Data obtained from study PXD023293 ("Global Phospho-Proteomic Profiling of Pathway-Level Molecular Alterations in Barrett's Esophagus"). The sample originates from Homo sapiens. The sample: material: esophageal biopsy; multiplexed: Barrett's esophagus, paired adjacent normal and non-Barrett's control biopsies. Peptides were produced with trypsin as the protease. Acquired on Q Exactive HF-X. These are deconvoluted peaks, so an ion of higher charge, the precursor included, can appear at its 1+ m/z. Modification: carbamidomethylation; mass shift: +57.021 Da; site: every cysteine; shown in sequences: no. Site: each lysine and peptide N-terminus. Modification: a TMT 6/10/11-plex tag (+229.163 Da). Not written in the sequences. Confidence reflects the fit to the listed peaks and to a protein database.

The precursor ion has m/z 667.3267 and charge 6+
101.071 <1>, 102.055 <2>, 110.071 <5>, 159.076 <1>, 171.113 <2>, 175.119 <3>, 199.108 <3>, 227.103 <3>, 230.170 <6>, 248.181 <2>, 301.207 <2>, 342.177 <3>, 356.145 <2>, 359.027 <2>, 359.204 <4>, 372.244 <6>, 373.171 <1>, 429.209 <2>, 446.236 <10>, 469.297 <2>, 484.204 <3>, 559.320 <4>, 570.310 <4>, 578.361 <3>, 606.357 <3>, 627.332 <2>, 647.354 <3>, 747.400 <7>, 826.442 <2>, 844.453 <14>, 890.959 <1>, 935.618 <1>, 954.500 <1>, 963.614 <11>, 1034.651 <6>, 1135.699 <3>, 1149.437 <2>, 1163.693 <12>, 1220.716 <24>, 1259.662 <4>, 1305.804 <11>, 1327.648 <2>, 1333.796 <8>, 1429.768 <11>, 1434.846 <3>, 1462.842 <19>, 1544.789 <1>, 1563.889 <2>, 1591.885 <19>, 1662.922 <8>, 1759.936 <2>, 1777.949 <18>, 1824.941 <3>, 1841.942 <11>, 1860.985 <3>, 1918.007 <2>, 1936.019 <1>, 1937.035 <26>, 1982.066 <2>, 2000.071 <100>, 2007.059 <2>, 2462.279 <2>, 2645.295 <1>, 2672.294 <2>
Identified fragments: 101.07 [immonium Q], 102.06 [immonium E], 110.07 [immonium H], 159.08 [int(TG)], 171.11 [int(GL)], 175.12 [y1], 199.11 [int(PT)], 227.10 [int(PE)], 230.17 [cleaved tag], 301.21 [b1], 342.18 [y3-17], 356.15 [int(PEE)], 359.20 [y3], 372.24 [b2], 429.21 [y4-17], 446.24 [y4], 469.30 [b3], 484.20 [int(PEEQ)], 559.32 [y5], 578.36 [a4], 606.36 [b4], 747.40 [y7], 826.44 [y8-18], 844.45 [y8], 935.62 [a5], 954.50 [y9-18], 963.61 [b5], 1034.65 [b6], 1135.70 [a7], 1163.69 [b7], 1220.72 [b8], 1305.80 [a9], 1327.65 [y12], 1333.80 [b9], 1434.85 [a10], 1462.84 [b10], 1563.89 [a11], 1591.89 [b11], 1662.92 [b12], 1759.94 [b13-18], 1777.95 [b13], 1860.99 [b14-18], 1918.01 [b15-18], 1936.02 [b15], 2007.06 [b16], 2672.29 [b22]
Putative IDs:
1) AAPHKAEGLEEADTGASGCHSHPEEQPTSISPSR - 99%
Molecular formula: C161[13C]8H266N48[15N]2O60S; Mass error: -1.6 ppm; Backbone bonds with an ion: 22 of 33; Protein match: Melanophilin (MLPH, Q9BV36); Location: 236-269; Taxon: Homo sapiens